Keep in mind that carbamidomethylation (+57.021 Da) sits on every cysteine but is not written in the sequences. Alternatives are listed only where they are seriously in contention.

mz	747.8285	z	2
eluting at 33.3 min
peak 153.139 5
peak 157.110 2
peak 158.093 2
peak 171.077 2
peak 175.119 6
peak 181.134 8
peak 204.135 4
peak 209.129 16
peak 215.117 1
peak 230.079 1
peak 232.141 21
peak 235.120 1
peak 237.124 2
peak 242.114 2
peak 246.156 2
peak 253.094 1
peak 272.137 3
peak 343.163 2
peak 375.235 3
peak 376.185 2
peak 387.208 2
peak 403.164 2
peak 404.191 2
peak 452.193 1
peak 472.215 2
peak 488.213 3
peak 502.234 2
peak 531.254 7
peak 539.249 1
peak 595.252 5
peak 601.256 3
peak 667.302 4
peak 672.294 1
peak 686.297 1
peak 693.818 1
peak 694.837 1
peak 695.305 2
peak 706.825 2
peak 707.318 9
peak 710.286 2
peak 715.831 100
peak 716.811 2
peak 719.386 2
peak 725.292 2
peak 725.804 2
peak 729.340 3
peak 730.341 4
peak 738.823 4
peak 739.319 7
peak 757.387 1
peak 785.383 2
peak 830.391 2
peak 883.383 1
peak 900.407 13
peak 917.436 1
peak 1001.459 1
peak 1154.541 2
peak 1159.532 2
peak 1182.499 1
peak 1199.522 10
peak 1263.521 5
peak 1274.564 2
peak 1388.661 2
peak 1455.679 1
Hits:
#1 RDAEEALDTM(ox)DGR (0.99)
PTMs: oxidation on M10 | Calculated mass: 1493.6416 Da | Bonds covered: 9 of 12 | From protein: Serine/arginine-rich splicing factor 2 (692842, Q2F654) | Residues: 66-78 | Species: Bombyx mori | Measured neutral mass: 1493.642 Da | Residues the ladder does not order: R1-D2, A3-E4, M10-D11
Fragment annotation: 157.110 -> y1-18 | 158.093 -> y1-17 | 175.119 -> y1 | 215.117 -> y2-17 | 232.141 -> y2 | 272.137 -> b2 | 472.215 -> b4 | 531.254 -> y5-64 | 595.252 -> y5 | 601.256 -> b5 | 672.294 -> b6 | 710.286 -> y6 | 715.831 -> precursor-64^2 | 738.823 -> precursor-18^2 | 739.319 -> precursor-17^2 | 757.387 -> a7 | 785.383 -> b7 | 883.383 -> b8-17 | 900.407 -> b8 | 1001.459 -> b9 | 1159.532 -> y11-64 | 1199.522 -> b11-64 | 1263.521 -> b11

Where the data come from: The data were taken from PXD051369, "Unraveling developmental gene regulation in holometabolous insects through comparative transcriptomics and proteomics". Organism: Bombyx mori. The digestion used trypsin. Which instrument and fragmentation? Orbitrap Exploris 480 and HCD.